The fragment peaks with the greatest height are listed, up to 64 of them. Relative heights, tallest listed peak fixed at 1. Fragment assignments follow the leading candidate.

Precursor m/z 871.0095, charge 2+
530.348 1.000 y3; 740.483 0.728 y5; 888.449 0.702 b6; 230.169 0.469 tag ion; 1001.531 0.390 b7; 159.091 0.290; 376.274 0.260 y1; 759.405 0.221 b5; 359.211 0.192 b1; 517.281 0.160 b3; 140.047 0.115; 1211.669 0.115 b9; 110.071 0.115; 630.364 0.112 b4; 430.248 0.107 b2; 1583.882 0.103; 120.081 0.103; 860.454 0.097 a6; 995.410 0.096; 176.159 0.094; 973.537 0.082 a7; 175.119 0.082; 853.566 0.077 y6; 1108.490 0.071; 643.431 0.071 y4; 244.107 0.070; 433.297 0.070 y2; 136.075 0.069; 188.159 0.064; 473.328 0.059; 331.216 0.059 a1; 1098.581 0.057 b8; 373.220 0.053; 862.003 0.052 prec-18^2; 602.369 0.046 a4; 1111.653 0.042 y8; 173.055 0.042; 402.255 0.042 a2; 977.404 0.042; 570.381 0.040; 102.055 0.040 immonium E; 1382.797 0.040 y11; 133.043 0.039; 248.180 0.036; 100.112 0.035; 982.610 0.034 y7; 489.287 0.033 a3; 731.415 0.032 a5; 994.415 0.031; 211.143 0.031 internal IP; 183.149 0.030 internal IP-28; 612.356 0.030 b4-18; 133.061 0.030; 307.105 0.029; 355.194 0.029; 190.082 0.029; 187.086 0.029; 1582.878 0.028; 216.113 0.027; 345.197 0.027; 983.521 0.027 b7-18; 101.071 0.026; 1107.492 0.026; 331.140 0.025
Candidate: [TMT6plex]-EASLEEIPLPGK[TMT6plex] (prob. 0.99)
PTMs: a TMT 6/10/11-plex tag on the N-terminus and a TMT 6/10/11-plex tag on K12 | Cleavages seen: 11 of 11 | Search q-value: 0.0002 | Neutral mass: 1740.004 Da

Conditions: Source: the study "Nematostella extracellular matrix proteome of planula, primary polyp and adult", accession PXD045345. Biological source: Nematostella vectensis. Experimental condition: material: decellularized mesoglea (extracellular matrix). Proteolysis: trypsin. Instrument: Q Exactive.